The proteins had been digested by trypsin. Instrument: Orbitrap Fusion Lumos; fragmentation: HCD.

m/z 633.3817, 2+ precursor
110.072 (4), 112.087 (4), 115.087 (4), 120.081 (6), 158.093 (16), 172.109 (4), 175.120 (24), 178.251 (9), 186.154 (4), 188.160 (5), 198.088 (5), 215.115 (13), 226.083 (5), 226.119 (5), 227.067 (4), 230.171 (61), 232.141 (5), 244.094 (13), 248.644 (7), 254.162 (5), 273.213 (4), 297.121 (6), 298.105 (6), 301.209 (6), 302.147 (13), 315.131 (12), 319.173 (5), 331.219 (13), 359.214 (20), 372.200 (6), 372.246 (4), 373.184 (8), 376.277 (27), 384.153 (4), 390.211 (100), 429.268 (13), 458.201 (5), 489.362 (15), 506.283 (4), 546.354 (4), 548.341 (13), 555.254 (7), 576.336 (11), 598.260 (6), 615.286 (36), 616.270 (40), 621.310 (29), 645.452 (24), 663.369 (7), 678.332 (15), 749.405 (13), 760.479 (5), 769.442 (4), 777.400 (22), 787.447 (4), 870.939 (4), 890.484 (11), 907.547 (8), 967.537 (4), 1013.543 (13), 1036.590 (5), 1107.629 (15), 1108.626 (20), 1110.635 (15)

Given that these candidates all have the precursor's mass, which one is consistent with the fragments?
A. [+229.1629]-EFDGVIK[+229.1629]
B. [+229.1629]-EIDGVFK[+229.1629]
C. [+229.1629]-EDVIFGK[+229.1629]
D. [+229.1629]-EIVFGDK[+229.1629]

A, peptide [+229.1629]-EFDGVIK[+229.1629]. Number of matched b and y ions: 11 for A, 4 for B, 4 for C and 4 for D.

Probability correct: 99%
What each peak is: immonium F 120.081 | intact tag 230.171 | a1 331.219 | b1 359.214 | y1 376.277 | y2 489.362 | b2 506.283 | b3 621.310 | y4 645.452 | b4 678.332 | a5 749.405 | y5 760.479 | b5 777.400 | b6 890.484 | y6 907.547